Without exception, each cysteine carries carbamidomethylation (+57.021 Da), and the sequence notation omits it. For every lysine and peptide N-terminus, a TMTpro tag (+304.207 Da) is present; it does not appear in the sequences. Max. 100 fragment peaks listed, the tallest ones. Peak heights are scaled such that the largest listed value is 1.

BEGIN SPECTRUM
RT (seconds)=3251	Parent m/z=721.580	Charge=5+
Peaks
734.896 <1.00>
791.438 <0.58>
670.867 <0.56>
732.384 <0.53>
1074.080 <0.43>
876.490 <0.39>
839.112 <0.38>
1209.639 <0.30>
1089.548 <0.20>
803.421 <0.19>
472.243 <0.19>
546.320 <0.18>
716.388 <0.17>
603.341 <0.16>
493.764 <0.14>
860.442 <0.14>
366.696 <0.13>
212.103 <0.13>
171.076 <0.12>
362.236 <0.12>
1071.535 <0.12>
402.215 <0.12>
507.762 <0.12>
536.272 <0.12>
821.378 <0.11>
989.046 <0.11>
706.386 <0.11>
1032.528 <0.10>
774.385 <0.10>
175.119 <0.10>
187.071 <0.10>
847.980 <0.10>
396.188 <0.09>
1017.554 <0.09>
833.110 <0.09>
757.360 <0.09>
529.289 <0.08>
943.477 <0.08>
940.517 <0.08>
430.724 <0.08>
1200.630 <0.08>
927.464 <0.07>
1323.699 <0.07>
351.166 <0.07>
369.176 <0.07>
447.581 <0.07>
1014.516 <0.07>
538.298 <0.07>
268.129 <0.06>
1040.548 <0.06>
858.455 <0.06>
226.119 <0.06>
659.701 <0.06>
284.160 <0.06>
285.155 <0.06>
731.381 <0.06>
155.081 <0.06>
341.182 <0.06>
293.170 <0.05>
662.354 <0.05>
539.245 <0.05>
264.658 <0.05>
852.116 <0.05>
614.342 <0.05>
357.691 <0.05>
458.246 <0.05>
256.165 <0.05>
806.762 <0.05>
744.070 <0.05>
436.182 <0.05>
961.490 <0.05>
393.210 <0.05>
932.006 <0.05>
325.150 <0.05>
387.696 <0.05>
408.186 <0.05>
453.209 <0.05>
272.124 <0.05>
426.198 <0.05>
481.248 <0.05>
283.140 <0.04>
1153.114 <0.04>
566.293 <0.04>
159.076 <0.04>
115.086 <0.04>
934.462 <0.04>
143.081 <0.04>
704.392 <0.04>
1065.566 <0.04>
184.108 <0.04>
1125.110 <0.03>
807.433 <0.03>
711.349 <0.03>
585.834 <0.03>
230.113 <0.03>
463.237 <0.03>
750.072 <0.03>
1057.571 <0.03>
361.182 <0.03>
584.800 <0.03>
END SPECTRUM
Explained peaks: 175.119 is y1, 361.182 is y3, 774.385 is y7, 387.696 is y7++, 1057.571 is y10, 529.289 is y10++, 585.834 is y11++, 614.342 is y12++, 670.867 is y13++, 447.581 is y13+++, 706.386 is y14++, 734.896 is y15++, 791.438 is y16++, 847.980 is y17++, 876.490 is y18++, 940.517 is y19++, 989.046 is y20++, 659.701 is y20+++, 1017.554 is y21++, 1074.080 is y22++, 716.388 is y22+++, 750.072 is y23+++, 1153.114 is y24++, 1209.639 is y25++, 806.762 is y25+++, 839.112 is y26+++, 362.236 is b1, 546.320 is b3, 603.341 is b4, 732.384 is b5, 803.421 is b6, 860.442 is b7, 961.490 is b8, 1032.528 is b9, 1089.548 is b10, 757.360 is y7-NH3, 927.464 is y9-NH3, 1040.548 is y10-NH3, 1323.699 is y13-NH3, 662.354 is y13-NH3++, 932.006 is y19-NH3++, 1065.566 is y22-NH3++, 1200.630 is y25-H2O++, 943.477 is b8-H2O, 1014.516 is b9-H2O, 1071.535 is b10-H2O, 704.392 is a5, 143.081 is int. P[+15.9949]G-CO, 155.081 is int. GP, 159.076 is int. GT, 171.076 is int. P[+15.9949]G, 187.071 is int. GE, 212.103 is int. AGT-H2O, 226.119 is int. PQ, 230.113 is int. AGT, 268.129 is int. GPP[+15.9949], 272.124 is int. P[+15.9949]GT, 283.140 is int. GPQ, 284.160 is int. P[+15.9949]GI, 325.150 is int. GPP[+15.9949]G, 341.182 is int. GLP[+15.9949]G, 369.176 is int. PP[+15.9949]GT, 396.188 is int. P[+15.9949]GPQ, 453.209 is int. P[+15.9949]GPQG, 539.245 is int. PP[+15.9949]GTP[+15.9949]G, 566.293 is int. P[+15.9949]GPQGL
Sequence: GPSGEAGTAGPP[+15.9949]GTP[+15.9949]GPQGLLGAP[+15.9949]GILGLP[+15.9949]GSRGER, 75% / another sequence or form, 25%

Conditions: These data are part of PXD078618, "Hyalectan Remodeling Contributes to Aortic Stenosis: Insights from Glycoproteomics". The sample originates from Homo sapiens. The sample was digested using trypsin. Instrument: Orbitrap Ascend; fragmentation: HCD.